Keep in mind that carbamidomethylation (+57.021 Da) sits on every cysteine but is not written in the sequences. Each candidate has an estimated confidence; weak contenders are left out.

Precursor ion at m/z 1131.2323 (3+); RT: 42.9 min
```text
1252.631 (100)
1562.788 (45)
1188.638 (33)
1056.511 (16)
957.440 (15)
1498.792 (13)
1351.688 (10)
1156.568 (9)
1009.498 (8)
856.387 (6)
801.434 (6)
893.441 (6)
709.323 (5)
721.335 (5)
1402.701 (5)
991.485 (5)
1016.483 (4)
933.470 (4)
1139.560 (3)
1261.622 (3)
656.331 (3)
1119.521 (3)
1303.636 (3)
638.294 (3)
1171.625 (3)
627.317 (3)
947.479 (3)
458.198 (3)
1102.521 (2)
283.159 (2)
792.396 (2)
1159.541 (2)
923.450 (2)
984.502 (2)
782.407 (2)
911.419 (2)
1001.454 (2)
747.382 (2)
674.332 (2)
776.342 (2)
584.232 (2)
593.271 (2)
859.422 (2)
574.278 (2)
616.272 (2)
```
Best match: VVNIDDPNAAFFVQQGNPNVPVVTFAM[Oxidation]ENTK
How sure: 90%
Mods: oxidation on M27
Molecular formula: C151H231N39O48S
Monoisotopic mass: 3390.6554 Da
Error: +5.8 ppm
Share of listed intensity explained: 70%
Bonds covered: 12 of 30
Residues the ladder does not order: V1-D6, P7-A10, Q14-N17, P18-N19, P21-V22, A26-K31
Assignments: 709.323 is y6; 856.387 is y7; 957.440 is y8; 1056.511 is y9; 1252.631 is y11; 1351.688 is y12; 1562.788 is y14; 656.331 is b6; 1009.498 is b10; 1156.568 is b11; 1303.636 is b12; 1402.701 is b13; 792.396 is y7-64; 893.441 is y8-64; 1498.792 is y14-64; 991.485 is b10-18

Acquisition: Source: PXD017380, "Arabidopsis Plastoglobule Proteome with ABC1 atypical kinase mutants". The analysed material came from Arabidopsis thaliana. Experimental condition: strain: Col-0; time: 2.5 weeks growth; medium: soil, 16 hour photoperiod. The enzyme used for digestion was trypsin. Instrument: Q Exactive.